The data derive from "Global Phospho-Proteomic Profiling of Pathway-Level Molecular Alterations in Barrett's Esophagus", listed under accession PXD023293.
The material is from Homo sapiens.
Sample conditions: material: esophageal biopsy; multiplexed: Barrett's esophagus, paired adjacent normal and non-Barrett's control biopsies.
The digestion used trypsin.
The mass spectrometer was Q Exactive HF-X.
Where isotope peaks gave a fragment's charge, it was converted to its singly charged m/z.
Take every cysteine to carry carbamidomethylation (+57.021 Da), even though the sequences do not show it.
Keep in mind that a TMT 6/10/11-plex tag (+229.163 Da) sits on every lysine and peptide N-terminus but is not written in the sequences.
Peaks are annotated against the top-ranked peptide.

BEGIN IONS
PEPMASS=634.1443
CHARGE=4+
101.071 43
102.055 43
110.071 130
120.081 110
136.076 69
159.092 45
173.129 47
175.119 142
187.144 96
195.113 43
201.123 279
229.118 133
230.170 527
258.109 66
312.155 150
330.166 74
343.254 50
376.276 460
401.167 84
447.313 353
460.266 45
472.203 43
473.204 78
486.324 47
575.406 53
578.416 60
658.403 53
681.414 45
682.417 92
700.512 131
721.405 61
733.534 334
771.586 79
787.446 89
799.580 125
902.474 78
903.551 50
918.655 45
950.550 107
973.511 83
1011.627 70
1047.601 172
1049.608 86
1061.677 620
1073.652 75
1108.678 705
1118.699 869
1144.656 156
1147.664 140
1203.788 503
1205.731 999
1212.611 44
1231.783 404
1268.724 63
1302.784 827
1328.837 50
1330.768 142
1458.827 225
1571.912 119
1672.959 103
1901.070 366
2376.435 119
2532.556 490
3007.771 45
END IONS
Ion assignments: 376.276: y1 +K, 733.534: y2 +K, 1011.627: y4 +YD, 1108.678: y5 +P, 1205.731: y6 +P, 1302.784: y7 +P, 343.254: b1 +L, 700.512: b2 +K, 799.580: b3 +V, 1061.677: b5 +FD, 1118.699: b6 +G, 1231.783: b7 +I, 1328.837: b8 +P, 771.586: a3, 1203.788: a7, 195.113: PP internal, 473.204: PPYD internal, 120.081: imm(F), 136.076: imm(Y), 230.170: intact tag
Sequence: LKVFDGIPPPYDKK - almost certain, 99%
Modified residues: only the fixed ones | Chemical formula: C110[13C]16H201N21[15N]4O28 | Precursor error: -0.4 ppm | Intensity explained: 59% | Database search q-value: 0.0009 | Neutral mass: 2532.548 Da